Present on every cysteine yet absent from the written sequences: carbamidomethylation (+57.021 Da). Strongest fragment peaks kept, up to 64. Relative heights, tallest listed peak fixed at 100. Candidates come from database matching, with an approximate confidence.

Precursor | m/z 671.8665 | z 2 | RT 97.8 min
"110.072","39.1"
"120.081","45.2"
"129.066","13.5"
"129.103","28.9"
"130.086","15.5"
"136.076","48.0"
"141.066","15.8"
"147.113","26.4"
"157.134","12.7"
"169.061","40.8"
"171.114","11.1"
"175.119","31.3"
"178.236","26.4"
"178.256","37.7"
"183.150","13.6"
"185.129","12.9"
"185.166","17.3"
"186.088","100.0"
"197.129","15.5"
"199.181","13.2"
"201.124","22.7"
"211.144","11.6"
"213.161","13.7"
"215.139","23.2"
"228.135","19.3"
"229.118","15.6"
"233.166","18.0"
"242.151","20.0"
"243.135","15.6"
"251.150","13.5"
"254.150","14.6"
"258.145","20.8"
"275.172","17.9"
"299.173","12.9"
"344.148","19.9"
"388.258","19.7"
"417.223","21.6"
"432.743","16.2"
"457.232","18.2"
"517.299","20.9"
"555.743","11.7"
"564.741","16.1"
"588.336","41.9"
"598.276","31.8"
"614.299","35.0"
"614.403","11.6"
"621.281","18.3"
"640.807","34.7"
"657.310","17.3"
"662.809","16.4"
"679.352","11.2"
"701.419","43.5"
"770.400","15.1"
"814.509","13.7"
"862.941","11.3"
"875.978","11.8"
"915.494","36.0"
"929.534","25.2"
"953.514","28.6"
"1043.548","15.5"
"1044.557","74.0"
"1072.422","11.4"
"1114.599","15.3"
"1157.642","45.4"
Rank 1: GQIDDLLAEIQK, probability 99%
Monoisotopic mass: 1341.7140 Da
Precursor mass error: +3.3 ppm
Bonds covered: 10 of 11
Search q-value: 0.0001
Residues whose order the peaks leave open: G1-Q2
Ion assignments: y1-H2O (129.103); y1-NH3 (130.086); y1 (147.113); b2-NH3 (169.061); b2 (186.088); y2-NH3 (258.145); y2 (275.172); b3 (299.173); internal IDD (344.148); y3 (388.258); internal IDDL (457.232); y4 (517.299); y5 (588.336); y6 (701.419); y7 (814.509); y8 (929.534); y9 (1044.557); y10 (1157.642)

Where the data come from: Species sampled: Moorella thermoacetica ATCC 39073. The sample: strain: ATCC 39073. Protein digestion was performed with trypsin. Fragmentation: HCD; instrument: Orbitrap Fusion Lumos.